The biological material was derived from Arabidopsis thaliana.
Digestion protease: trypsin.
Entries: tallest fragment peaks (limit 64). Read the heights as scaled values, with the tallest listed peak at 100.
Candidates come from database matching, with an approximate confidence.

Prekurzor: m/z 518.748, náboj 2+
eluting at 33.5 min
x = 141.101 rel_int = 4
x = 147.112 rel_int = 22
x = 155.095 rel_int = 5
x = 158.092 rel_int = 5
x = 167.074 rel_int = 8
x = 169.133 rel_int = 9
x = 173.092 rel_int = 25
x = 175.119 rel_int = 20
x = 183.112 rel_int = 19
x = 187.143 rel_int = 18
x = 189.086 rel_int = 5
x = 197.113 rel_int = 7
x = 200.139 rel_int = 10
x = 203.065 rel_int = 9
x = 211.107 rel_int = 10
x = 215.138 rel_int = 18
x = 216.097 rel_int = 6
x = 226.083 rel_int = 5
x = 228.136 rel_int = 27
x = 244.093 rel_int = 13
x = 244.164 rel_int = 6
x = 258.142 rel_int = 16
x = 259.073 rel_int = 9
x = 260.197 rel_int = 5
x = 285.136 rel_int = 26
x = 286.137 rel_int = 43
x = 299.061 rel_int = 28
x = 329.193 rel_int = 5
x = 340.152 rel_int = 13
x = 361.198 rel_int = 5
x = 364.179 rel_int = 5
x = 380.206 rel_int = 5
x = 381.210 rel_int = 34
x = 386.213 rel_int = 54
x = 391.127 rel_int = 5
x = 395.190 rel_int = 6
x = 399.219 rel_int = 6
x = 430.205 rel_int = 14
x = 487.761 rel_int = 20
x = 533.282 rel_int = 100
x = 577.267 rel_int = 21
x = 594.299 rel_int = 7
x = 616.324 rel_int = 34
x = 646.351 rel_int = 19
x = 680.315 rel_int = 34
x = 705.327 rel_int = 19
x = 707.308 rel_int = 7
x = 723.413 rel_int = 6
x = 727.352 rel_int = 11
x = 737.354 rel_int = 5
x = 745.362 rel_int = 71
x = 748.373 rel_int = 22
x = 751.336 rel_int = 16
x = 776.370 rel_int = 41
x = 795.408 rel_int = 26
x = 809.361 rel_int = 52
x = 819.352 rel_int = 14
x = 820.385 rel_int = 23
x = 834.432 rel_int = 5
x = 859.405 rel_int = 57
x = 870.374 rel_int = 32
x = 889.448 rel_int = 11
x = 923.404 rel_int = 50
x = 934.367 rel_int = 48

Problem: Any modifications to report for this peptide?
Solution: Yes, the following: oxidation on M4.

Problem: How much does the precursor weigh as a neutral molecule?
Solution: The expression (m/z − 1.00728) × 2 evaluates to 1035.481 Da.

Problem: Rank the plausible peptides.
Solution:
#1 INEM[Oxidation]FGRPG: firm

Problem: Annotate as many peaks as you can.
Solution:
173.092  y2
200.139  a2
211.107  b2-NH3
228.136  b2
329.193  y3
340.152  b3-NH3
361.198  internal FGR
386.213  y4
391.127  internal NEM[Oxidation]
533.282  y5
616.324  y6-CH4SO
680.315  y6
745.362  y7-CH4SO
809.361  y7
859.405  y8-CH4SO
923.404  y8

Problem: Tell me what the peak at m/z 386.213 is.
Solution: m/z 386.213 is identified as y4, representing the last 4 residues (GRPG), charge 1+.

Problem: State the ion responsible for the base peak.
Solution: The peak at m/z 533.282 belongs to y5, i.e. the last 5 residues (FGRPG), charge 1+.

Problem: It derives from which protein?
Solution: Alpha,alpha-trehalose-phosphate synthase [UDP-forming] 5 (TPS5, O23617), residues 400 to 408.